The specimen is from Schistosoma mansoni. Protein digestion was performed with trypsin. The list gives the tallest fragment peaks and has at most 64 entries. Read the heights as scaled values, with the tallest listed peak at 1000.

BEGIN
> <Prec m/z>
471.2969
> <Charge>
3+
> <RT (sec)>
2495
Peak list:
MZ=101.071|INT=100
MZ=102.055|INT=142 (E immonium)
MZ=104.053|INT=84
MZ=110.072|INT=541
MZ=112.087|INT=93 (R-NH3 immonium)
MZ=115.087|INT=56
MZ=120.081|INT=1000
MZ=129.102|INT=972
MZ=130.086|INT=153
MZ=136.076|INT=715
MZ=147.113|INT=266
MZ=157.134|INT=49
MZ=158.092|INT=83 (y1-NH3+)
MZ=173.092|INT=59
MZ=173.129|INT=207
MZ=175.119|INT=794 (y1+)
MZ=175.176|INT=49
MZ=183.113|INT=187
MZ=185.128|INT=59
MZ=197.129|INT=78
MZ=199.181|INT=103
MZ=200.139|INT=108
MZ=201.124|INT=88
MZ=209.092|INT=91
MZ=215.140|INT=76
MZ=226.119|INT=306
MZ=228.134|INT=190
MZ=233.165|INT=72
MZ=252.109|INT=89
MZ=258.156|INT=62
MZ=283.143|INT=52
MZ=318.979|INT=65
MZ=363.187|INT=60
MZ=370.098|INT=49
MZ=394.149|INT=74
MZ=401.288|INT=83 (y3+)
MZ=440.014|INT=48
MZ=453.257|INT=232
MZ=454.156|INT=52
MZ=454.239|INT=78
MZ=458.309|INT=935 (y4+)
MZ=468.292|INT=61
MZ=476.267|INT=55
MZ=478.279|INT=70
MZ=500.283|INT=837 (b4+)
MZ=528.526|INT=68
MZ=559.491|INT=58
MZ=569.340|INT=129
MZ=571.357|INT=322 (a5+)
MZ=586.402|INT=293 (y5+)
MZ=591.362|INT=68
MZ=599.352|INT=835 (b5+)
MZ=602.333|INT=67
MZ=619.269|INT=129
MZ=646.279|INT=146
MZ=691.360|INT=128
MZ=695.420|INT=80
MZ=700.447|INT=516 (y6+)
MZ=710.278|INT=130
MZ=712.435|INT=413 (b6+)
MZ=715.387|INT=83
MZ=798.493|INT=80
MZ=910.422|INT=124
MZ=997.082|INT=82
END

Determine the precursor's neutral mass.
M = (m/z − 1.00728) × 3 = 1410.869 Da.

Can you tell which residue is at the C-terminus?
Arginine (R)

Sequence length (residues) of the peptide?
Residue count: 12.

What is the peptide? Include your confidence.
RLTEVLNKGLIR (prob. 0.99)

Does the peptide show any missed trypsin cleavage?
The peptide has 2, after R1 and K8.

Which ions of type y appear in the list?
y1, y3, y4, y5 and y6.

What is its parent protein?
Reticulon-like protein (A0A3Q0KD50), residues 108 to 119.